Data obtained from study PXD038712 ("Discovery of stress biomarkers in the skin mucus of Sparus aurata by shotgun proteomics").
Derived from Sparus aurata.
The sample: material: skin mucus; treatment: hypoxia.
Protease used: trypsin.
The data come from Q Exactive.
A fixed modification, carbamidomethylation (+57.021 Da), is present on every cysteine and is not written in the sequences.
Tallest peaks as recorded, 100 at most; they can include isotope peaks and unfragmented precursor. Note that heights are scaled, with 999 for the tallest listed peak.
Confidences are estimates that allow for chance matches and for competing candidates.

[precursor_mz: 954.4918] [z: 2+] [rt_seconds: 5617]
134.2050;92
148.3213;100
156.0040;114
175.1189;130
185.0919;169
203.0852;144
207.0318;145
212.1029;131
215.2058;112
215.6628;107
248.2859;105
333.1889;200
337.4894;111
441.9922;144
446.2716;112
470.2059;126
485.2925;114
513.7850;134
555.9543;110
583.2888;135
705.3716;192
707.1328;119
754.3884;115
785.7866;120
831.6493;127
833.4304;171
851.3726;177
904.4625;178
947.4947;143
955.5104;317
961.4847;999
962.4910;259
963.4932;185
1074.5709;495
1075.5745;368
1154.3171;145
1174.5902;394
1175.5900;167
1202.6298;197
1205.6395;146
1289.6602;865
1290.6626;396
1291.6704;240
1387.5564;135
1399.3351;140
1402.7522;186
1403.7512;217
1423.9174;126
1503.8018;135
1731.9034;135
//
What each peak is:
961.4847 → y9+
1289.6602 → y12+
1074.5709 → y10+
1290.6626 → y12+ 13C
1075.5745 → y10+ 13C
962.4910 → y9+ 13C
1291.6704 → y12+ 13C2
1403.7512 → y13+ 13C
333.1889 → y3+
1202.6298 → y11+
705.3716 → y6+
1402.7522 → y13+
963.4932 → y9+ 13C2
904.4625 → y8+
833.4304 → y7+
203.0852 → b2+
947.4947 → b9+
1503.8018 → y14+
175.1189 → y1+
446.2716 → y4+
Best match: AMTTTLSQLGAQCVIASR
Match confidence: 0.99
Modified residues: only the fixed ones
Calculated mass: 1906.9605 Da
Explained intensity: 57%
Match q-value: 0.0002
Neutral mass: 1906.969 Da